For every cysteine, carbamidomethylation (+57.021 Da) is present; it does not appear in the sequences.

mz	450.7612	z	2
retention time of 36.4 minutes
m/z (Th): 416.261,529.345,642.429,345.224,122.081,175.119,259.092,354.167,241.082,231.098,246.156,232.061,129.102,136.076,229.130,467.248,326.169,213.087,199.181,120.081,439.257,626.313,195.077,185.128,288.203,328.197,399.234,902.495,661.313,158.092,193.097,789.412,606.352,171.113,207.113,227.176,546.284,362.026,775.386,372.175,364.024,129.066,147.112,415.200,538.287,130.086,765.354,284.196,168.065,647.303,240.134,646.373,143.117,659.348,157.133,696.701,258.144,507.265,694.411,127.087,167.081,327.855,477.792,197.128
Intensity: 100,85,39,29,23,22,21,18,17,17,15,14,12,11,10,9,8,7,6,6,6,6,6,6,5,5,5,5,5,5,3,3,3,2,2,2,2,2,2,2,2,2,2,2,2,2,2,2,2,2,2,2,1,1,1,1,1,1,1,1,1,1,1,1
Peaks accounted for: internal-AV-CO 143.117, internal-LA-CO 157.133, y1-NH3 158.092, internal-AV 171.113, y1 175.119, internal-LA 185.128, internal-IL-CO 199.181, internal-IL 227.176, y2-NH3 229.130, a2 231.098, b2-H2O 241.082, y2 246.156, b2 259.092, internal-LAV 284.196, y3-NH3 328.197, y3 345.224, b3-H2O 354.167, b3 372.175, y4-NH3 399.234, y4 416.261, b4-H2O 467.248, y5 529.345, b5-H2O 538.287, y6 642.429
Top hit: Q[Deamidated]EILAVAR
Chance of being right: 99%
Competing matches: -
Formula: C39H69N11O13
Precursor error: +0.2 ppm
Share of listed intensity explained: 72%
Backbone bonds with an ion: 6 of 7
Taxon: Homo sapiens
Neutral mass: 899.508 Da

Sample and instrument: Species: Homo sapiens. Enzymatic digestion was performed using trypsin. Fragmented by HCD.